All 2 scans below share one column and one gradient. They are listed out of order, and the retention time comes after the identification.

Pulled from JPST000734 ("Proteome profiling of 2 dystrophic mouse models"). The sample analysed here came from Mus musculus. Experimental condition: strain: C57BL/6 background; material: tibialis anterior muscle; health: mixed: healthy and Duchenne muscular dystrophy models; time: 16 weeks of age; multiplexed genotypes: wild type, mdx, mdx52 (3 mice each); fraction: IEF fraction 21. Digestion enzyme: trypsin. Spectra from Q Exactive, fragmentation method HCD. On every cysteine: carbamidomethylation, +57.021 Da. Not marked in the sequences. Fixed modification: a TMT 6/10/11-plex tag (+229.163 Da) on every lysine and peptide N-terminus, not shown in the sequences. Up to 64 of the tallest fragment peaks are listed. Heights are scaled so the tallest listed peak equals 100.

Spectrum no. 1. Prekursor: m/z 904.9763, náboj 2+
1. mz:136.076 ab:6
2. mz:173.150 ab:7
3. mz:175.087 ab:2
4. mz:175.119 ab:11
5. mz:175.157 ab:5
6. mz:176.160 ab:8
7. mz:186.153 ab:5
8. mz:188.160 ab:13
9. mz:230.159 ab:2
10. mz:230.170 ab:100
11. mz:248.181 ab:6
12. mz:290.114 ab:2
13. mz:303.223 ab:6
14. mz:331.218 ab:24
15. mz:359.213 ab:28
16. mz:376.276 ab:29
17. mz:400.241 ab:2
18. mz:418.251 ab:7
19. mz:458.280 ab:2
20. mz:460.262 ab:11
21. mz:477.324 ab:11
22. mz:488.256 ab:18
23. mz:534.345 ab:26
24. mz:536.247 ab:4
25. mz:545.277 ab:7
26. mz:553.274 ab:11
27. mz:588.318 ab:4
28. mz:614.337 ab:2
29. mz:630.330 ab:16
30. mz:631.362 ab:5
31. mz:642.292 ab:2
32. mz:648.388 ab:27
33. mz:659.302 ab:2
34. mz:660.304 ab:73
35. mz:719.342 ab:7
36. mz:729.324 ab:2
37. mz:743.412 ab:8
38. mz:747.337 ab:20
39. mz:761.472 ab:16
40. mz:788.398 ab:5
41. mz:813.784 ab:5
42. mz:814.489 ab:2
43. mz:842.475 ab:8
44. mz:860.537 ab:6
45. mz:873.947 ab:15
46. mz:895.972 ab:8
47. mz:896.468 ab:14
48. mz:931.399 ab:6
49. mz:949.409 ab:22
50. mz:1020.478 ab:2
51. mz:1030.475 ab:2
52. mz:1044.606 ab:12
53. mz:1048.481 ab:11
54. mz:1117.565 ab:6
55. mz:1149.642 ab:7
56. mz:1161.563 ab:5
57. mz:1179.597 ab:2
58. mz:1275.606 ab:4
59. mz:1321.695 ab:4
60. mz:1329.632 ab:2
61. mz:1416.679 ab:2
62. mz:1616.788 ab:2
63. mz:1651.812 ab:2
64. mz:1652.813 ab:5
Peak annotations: 376.276 [y1], 477.324 [y2], 534.345 [y3], 648.388 [y4], 761.472 [y5], 860.537 [y6], 1149.642 [y8], 1321.695 [y10], 359.213 [b1], 488.256 [b2], 545.277 [b3], 660.304 [b4], 747.337 [b5], 949.409 [b6], 1048.481 [b7], 1161.563 [b8], 1275.606 [b9], 631.362 [y4-NH3], 1044.606 [y7-H2O], 642.292 [b4-H2O], 729.324 [b5-H2O], 931.399 [b6-H2O], 1030.475 [b7-H2O], 331.218 [a1], 460.262 [a2], 719.342 [a5], 1020.478 [a7], 895.972 [p-H2O 2+], 896.468 [p-NH3 2+], 290.114 [int SW[Oxidation]], 230.170 [tag ion]
Sequence: EEGDSW[Oxidation]VLNGTK
Estimated probability: 90%
tR = 43.9 min

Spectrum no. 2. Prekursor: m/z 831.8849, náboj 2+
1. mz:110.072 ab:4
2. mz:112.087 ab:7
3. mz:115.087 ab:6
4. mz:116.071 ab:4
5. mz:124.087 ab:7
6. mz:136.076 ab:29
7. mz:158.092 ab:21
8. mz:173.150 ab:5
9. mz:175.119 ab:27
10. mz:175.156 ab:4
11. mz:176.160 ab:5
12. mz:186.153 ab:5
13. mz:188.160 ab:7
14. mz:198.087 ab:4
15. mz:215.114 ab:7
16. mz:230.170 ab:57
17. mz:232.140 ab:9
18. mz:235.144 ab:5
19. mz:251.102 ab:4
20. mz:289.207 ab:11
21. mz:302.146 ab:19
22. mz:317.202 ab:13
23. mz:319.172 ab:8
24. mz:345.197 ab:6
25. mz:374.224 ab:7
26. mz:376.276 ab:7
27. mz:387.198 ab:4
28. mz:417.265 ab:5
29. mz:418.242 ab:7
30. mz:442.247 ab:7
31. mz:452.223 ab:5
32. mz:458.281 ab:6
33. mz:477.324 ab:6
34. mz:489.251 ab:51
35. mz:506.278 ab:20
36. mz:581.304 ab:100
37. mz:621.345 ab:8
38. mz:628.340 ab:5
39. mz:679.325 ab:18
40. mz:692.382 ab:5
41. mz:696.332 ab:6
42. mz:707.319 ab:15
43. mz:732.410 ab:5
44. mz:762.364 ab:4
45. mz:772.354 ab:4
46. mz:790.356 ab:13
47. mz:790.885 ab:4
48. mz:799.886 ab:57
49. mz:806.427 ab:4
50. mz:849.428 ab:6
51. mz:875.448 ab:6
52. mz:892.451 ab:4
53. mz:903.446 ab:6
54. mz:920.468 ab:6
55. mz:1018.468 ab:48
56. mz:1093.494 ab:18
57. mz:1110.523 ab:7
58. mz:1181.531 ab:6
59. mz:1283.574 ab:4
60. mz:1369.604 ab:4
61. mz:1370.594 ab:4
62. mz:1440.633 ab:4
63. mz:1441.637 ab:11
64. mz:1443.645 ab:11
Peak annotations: 175.119 [y1], 232.140 [y2], 319.172 [y3], 418.242 [y4], 581.304 [y5], 696.332 [y6], 317.202 [b1], 374.224 [b2], 489.251 [b3], 707.319 [b4], 158.092 [y1-NH3], 215.114 [y2-NH3], 302.146 [y3-NH3], 892.451 [y8-CH4SO], 1110.523 [y9-CH4SO], 790.356 [b5-CH4SO], 903.446 [b6-CH4SO], 1018.468 [b7-CH4SO], 1181.531 [b8-CH4SO], 289.207 [a1], 679.325 [a4], 799.886 [p-CH4SO 2+], 112.087 [immonium R-NH3], 136.076 [immonium Y], 230.170 [tag ion]
Sequence: SGDW[Dioxidation]M[Oxidation]IDYVSGR
Estimated probability: 90%
tR = 43.9 min